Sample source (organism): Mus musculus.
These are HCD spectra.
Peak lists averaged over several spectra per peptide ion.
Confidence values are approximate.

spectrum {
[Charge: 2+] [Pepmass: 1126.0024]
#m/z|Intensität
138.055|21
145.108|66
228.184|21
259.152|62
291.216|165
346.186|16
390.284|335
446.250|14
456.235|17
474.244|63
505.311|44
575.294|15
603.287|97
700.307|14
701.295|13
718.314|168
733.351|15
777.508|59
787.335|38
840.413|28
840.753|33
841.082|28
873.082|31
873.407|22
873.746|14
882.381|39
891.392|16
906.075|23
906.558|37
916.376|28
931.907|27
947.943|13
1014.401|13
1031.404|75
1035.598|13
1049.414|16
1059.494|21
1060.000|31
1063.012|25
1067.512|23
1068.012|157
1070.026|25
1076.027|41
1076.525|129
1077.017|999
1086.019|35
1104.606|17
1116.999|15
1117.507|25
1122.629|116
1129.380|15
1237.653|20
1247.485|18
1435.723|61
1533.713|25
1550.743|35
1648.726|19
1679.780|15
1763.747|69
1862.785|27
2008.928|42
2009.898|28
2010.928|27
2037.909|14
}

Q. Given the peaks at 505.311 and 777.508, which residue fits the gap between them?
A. A difference of 272.197 is observed; it matches lysine (K) with an iTRAQ 4-plex tag, residue mass 272.197.

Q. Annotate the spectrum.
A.
y1 +K[+144.1021]: 291.216
y2 +V: 390.284
y3 +D: 505.311
y4 +K[+144.1021]: 777.508
y5 +E: 906.558
y6 +E: 1035.598
y7 +S: 1122.629
y8 +D: 1237.653
y11 +DS[+79.9663]E: 1648.726
b1 +[+144.1021]-N: 259.152
b2 +S: 346.186
b3 +Q: 474.244
b4 +E: 603.287
b5 +D: 718.314
b8 +S[+79.9663]ED: 1129.380
y7-H2O: 1104.606
y10-H3PO4: 1435.723
y11-H3PO4: 1550.743
y12-H3PO4: 1679.780
y14-H3PO4++: 947.943
b3-H2O: 456.235
b5-H2O: 700.307
b6-H3PO4: 787.335
b7-H3PO4: 916.376
b8-H3PO4: 1031.404
b10-H3PO4: 1247.485
b13-H3PO4: 1763.747
b13-H3PO4++: 882.381
b14-H3PO4++: 931.907
a3: 446.250
a4: 575.294
parent-H3PO4++: 1077.017
parent-H2O++: 1116.999
tag ion: 145.108
parent-H2O++ 13C: 1117.507

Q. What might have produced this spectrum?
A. {"[+144.1021]-NSQEDS[+79.9663]EDSEEK[+144.1021]DVK[+144.1021]": "firm"}